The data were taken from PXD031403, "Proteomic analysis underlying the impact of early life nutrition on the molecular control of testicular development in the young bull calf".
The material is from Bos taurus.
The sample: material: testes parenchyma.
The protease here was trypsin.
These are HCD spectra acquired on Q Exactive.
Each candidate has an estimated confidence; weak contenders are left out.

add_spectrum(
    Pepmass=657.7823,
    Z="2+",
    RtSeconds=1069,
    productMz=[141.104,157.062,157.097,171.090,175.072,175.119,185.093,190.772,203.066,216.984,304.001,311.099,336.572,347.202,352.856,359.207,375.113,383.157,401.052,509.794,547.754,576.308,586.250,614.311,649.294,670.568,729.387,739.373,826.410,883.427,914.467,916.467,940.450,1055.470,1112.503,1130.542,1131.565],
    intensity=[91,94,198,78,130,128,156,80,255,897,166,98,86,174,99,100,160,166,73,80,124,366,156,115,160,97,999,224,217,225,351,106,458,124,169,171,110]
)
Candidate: SDGDGGSYTQTAR - 99%
Modifications: none
Elemental formula: C51H79N17O24
Theoretical neutral mass: 1313.5484 Da
Precursor mass error: +1.3 ppm
Cleavages seen: 9 of 12
Precursor neutral mass: 1313.550 Da
Peak labels: 175.072 (a(2)), 175.119 (y(1)), 203.066 (b(2)), 347.202 (y(3)), 375.113 (b(4)), 547.754 (y(11)-H2O^2+), 576.308 (y(5)), 739.373 (y(6)), 826.410 (y(7)), 883.427 (y(8)), 940.450 (y(9)), 1055.470 (y(10)), 1112.503 (y(11))
Further peaks fit a co-eluting peptide: SPSEGQPATTSPR/2 at m/z 657.82, with 185.093 (b(2)), 359.207 (y(3)), 586.250 (b(6)), 729.387 (y(7)), 914.467 (y(9)), 1130.542 (y(11))